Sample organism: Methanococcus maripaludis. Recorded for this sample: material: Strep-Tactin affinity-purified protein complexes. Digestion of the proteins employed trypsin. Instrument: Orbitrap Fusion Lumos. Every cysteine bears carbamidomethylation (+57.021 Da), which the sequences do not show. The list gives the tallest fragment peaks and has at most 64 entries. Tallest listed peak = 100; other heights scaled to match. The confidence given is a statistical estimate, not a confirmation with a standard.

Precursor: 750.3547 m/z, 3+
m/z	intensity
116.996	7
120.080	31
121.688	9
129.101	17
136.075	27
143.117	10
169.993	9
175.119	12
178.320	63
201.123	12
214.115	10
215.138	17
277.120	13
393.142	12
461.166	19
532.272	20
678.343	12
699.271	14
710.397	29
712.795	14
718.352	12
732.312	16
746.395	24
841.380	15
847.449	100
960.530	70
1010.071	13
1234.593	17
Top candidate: EEYGYGVYDNVITTLEVER, fairly high, 90%
Modifications: none
Chemical formula: C100H149N23O36
Theoretical neutral mass: 2248.0536 Da
Matched intensity: 50%
Bond coverage: 6 of 18
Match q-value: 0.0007
Organism: Methanococcus maripaludis
Measured neutral mass: 2248.042 Da
Order taken from the database: E1-G6, V7-V11, T14-L15, E16-E18
Peak labels:
116.996	7	?
120.080	31	?
121.688	9	?
129.101	17	?
136.075	27	Y immonium
143.117	10	?
169.993	9	?
175.119	12	y1
178.320	63	?
201.123	12	?
214.115	10	?
215.138	17	internal-IT
277.120	13	?
393.142	12	internal-YDN
461.166	19	b4-H2O
532.272	20	y4
678.343	12	?
699.271	14	b6
710.397	29	?
712.795	14	?
718.352	12	?
732.312	16	?
746.395	24	y6
841.380	15	?
847.449	100	y7
960.530	70	y8
1010.071	13	?
1234.593	17	?